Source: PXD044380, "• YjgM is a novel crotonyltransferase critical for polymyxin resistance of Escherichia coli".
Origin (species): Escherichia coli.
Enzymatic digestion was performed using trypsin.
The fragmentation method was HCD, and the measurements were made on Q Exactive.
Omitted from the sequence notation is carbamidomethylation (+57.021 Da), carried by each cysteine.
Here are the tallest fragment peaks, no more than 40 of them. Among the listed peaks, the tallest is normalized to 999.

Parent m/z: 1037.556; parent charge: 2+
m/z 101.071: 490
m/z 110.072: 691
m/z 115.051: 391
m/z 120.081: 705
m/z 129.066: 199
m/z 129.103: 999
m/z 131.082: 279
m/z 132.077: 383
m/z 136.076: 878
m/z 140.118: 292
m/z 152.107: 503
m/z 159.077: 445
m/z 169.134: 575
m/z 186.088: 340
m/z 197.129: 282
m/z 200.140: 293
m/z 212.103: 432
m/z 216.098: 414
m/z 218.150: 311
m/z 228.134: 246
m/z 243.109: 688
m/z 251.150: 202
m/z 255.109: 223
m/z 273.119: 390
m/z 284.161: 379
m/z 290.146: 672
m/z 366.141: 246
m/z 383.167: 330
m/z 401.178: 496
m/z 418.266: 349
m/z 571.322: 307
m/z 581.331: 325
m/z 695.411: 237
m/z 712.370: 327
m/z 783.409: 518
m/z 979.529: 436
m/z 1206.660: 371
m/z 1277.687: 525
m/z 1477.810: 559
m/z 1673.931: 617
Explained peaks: 101.071 Imm-Q; 115.051 internal-GG; 129.066 internal-AG; 129.103 y1-18; 131.082 a2; 136.076 Imm-Y; 159.077 b2; 169.134 internal-PV-28; 186.088 internal-GQ; 197.129 internal-PV; 200.140 y2-18; 216.098 b3; 218.150 y2; 228.134 internal-NL; 243.109 internal-GGQ; 255.109 b4-18; 273.119 b4; 284.161 internal-PVS; 383.167 b5-18; 401.178 b5; 418.266 y4; 581.331 y5; 712.370 y6; 783.409 y7; 979.529 y8; 1206.660 y10; 1277.687 y11; 1477.810 y13; 1673.931 y15
Match: SAGGQPVSLANLK(+68.03)AMYSIAK
Conf.: 0.90
Other candidates: -
Calculated mass: 2073.0929 Da
Explained intensity: 73%
Cleavages seen: 13 of 19
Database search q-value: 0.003
Source protein: Tryptophanase (tnaA, Q8XB34)
Taxon: Escherichia coli
Measured neutral mass: 2073.097 Da
Peptide ends: one end was not made by the enzyme
Order taken from the database: S1-A2, P6-V7, S8-L9, N11-L12, S17-I18, A19-K20